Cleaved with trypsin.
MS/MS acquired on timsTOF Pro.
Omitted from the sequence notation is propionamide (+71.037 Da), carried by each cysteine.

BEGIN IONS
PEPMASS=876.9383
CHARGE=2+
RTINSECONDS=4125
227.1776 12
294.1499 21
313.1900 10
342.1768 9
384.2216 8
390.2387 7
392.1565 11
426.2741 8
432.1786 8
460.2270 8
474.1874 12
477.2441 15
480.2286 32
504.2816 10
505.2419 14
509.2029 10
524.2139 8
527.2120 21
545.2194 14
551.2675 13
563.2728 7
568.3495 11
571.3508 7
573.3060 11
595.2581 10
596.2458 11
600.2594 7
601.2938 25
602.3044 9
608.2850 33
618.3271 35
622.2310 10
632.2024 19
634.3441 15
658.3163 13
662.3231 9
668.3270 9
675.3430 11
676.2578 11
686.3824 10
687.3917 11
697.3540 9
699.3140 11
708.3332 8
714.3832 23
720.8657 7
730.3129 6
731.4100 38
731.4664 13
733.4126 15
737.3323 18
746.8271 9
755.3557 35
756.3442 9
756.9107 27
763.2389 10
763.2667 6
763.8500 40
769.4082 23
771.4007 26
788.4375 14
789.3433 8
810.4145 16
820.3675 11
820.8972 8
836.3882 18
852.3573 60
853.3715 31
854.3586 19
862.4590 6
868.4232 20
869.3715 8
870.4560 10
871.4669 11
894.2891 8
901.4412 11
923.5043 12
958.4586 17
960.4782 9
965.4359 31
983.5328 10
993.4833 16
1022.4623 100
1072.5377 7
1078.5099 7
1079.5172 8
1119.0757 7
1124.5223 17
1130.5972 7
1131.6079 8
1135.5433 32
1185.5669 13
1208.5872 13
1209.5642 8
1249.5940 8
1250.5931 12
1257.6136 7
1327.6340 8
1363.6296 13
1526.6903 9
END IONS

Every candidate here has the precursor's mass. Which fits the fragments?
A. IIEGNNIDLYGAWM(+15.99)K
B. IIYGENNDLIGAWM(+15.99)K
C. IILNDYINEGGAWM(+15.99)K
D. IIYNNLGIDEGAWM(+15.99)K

IIYNNLGIDEGAWM(+15.99)K, listed as D. Matched b and y ion counts: 7 for A, 9 for B, 7 for C and 19 for D.

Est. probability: 0.99
Ion assignments: b2 (227.1776) | y2 (294.1499) | int(NNL) (342.1768) | b3 (390.2387) | int(YNN) (392.1565) | y3 (480.2286) | b4 (504.2816) | int(IYNN) (505.2419) | y4 (551.2675) | b5-NH3 (601.2938) | y5 (608.2850) | b5 (618.3271) | b6-NH3 (714.3832) | b6 (731.4100) | y6 (737.3323) | y13(2+) (763.8500) | b7-NH3 (771.4007) | b7 (788.4375) | y7 (852.3573) | p-NH3(2+) (868.4232) | y8-CH4SO (901.4412) | y9-CH4SO (958.4586) | y8 (965.4359) | y9 (1022.4623) | y10 (1135.5433) | b11-NH3 (1185.5669) | y11 (1249.5940) | y11 M+1 (1250.5931) | y12 (1363.6296) | y13 (1526.6903)